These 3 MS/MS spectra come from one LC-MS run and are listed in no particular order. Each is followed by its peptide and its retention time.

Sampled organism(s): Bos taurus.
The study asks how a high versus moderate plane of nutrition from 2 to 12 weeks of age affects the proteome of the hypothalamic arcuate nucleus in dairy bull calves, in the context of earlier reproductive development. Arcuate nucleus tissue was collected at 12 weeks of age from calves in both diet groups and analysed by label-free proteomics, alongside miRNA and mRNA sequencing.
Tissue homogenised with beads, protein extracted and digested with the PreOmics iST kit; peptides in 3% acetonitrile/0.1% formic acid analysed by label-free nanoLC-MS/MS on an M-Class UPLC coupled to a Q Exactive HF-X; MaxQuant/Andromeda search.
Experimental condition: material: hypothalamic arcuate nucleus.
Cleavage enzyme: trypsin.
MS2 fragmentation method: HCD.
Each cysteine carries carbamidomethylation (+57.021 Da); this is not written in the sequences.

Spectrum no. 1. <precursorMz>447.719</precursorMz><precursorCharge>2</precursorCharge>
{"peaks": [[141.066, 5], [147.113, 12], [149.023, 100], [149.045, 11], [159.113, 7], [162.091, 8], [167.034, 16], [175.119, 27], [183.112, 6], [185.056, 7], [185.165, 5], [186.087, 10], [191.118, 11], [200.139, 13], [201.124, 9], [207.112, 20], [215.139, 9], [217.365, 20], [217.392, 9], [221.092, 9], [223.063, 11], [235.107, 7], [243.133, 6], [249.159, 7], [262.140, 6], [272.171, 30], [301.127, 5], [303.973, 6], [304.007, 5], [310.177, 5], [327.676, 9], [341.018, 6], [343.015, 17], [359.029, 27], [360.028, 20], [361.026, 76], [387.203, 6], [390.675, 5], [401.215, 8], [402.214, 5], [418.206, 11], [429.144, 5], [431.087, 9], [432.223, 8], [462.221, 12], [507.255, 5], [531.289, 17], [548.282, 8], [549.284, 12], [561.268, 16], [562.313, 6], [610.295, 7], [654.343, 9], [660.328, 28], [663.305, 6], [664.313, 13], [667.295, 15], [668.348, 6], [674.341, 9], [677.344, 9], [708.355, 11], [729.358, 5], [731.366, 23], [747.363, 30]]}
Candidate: FSEIQDR (98%)
Fragment ions: 747.363: y6; 660.328: y5; 175.119: y1; 207.112: a2; 531.289: y4; 418.206: y3; 235.107: b2; 729.358: y6-H2O
Retention time: 25.9 min

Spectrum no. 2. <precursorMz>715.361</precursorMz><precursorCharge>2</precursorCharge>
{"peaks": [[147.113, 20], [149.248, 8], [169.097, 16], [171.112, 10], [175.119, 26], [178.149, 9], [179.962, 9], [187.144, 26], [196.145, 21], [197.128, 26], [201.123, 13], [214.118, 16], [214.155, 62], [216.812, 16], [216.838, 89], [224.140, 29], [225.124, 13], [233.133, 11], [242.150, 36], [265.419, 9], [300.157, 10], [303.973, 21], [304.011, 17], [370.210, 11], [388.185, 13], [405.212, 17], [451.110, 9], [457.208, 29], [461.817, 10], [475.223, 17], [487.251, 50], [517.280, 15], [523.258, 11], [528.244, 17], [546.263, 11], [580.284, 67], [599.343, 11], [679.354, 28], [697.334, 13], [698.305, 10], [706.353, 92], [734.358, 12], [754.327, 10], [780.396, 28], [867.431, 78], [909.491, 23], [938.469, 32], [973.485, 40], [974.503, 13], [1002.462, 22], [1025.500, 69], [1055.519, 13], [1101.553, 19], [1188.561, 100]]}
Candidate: QLYSASTVGSFNR (90%)
Fragment ions: 1188.561: y11; 706.353: precursor-H2O^2+; 867.431: y8; 1025.500: y10; 580.284: y5; 214.155: a2; 242.150: b2; 938.469: y9; 224.140: b2-H2O; 780.396: y7; 679.354: y6; 175.119: y1; 475.223: b4-NH3; 405.212: b3; 388.185: b3-NH3; 201.123: internal-TV; 225.124: b2-NH3; 523.258: y4; 546.263: b5-NH3
Retention time: 52.4 min

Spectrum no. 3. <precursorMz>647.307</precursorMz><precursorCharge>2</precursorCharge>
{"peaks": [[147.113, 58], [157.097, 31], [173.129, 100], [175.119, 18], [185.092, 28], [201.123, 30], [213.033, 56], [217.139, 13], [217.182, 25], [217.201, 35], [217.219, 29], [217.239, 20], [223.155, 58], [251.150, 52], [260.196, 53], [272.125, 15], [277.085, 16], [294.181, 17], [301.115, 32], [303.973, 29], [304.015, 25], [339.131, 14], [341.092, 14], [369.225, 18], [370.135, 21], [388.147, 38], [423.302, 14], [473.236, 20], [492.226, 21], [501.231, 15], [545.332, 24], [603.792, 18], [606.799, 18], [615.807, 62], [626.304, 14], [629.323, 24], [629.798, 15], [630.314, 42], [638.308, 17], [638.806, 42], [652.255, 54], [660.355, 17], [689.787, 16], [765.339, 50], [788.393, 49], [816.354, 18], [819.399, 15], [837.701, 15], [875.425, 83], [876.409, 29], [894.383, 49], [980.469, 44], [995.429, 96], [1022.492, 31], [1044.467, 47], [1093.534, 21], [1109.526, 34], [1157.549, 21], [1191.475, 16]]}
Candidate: SPSFSSASEAAPR (99%)
Fragment ions: 875.425: y9; 788.393: y8; 630.314: y6; 1109.526: y11; 1022.492: y10; 157.097: a2; 185.092: b2; 603.792: y12^2+; 175.119: y1; 638.308: precursor-H2O^2+; 272.125: b3
Probably co-isolated: NGETELCMEGR [z=2] - 301.115: b3; 492.226: y4; 652.255: y5; 765.339: y6; 894.383: y7; 995.429: y8
Retention time: 33.7 min